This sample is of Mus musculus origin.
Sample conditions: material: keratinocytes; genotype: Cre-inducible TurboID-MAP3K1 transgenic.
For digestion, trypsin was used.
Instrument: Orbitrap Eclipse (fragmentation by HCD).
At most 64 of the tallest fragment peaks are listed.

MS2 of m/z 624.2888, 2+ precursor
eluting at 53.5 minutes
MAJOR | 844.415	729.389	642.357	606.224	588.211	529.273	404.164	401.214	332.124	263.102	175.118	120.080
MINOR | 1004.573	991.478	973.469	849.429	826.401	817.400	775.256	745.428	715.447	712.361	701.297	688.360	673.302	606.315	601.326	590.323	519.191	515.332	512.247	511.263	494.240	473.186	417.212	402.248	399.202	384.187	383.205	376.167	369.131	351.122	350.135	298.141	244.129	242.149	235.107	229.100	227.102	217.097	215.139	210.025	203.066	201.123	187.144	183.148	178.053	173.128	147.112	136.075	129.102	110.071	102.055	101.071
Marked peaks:
mz,ion
175.118,y1
401.214,y3
529.273,y4
642.357,y5
729.389,y6
844.415,y7
991.478,y8
404.164,b3
519.191,b4
606.224,b5
383.205,y3-H2O
384.187,y3-NH3
511.263,y4-H2O
512.247,y4-NH3
712.361,y6-NH3
826.401,y7-H2O
973.469,y8-H2O
588.211,b5-H2O
701.297,b6-H2O
229.100,a2
376.167,a3
173.128,internal-SL-CO
201.123,internal-SL
203.066,internal-DS
227.102,internal-PE
235.107,internal-FD-CO
242.149,internal-LQ
263.102,internal-FD
332.124,internal-FDS-H2O
350.135,internal-FDS
101.071,Q immonium
102.055,E immonium
120.080,F immonium
Putative IDs:
#1 C[+39.9949]LFDSLQPER - 0.75
#2 other - 0.25